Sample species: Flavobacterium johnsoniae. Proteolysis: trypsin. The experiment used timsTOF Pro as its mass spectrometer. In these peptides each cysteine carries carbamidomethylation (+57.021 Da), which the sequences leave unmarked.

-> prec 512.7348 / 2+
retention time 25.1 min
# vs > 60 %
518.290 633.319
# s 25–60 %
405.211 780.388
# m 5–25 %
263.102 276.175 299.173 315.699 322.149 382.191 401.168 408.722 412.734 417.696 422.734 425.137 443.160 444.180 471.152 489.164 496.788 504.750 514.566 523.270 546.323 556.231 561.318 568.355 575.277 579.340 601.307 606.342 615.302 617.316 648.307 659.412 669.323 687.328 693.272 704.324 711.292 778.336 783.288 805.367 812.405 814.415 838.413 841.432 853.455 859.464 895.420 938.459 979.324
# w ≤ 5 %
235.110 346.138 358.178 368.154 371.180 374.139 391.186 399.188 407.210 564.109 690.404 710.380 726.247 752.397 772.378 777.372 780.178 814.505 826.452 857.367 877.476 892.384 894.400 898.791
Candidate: EDFDIETR
Confidence: 99%
PTMs: none | Formula: C43H65N11O18 | Cleavages seen: 5 of 7 | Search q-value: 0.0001 | From protein: 3,4-dihydroxy-2-butanone 4-phosphate synthase (ribB, A0A1M5Q283) | Protein's organism: Flavobacterium johnsoniae | Residues the ladder does not order: E6-R8
Fragment matches: 263.10 -> DF internal; 374.14 -> b(3)-H2O; 382.19 -> y(6)-NH3++; 405.21 -> y(3); 489.16 -> b(4)-H2O; 518.29 -> y(4); 615.30 -> y(5)-H2O; 633.32 -> y(5); 780.39 -> y(6); 895.42 -> y(7)